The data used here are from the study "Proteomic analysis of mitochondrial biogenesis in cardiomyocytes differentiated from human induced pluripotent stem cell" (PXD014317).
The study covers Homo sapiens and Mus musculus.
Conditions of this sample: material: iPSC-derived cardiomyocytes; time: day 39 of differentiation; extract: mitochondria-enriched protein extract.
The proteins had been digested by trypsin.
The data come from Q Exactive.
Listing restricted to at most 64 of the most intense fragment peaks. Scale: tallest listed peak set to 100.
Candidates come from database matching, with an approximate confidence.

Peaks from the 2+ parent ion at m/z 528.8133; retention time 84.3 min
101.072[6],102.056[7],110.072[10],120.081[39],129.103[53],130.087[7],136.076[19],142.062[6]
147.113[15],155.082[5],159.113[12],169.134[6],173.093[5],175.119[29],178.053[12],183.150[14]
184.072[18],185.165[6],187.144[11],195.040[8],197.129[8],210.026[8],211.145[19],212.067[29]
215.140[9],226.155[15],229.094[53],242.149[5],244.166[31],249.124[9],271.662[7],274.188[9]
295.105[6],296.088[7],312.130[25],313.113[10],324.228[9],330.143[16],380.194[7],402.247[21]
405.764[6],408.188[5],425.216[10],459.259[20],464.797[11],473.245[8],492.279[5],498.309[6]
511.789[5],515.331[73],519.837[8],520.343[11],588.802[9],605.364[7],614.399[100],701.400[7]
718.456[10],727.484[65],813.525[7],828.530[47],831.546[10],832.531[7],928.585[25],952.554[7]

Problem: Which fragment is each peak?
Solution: 101.072: Q immonium, 175.119: y1, 187.144: internal TL-CO, 197.129: internal TL-H2O, 212.067: b2-NH3, 215.140: internal TL, 229.094: b2, 242.149: internal LQ, 274.188: y2, 312.130: b3-H2O, 313.113: b3-NH3, 330.143: b3, 402.247: y3, 405.764: y7-H2O^2+, 425.216: b4-H2O, 498.309: y4-NH3, 515.331: y4, 614.399: y5, 727.484: y6, 828.530: y7

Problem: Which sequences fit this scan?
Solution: NNTLVLQVR (prob. 0.99)
Looks chimeric with: KPLIIFTPK [z=2] - 147.113: y1, 226.155: b2, 244.166: y2, 492.279: y4, 605.364: y5, 813.525: b7, 928.585: y8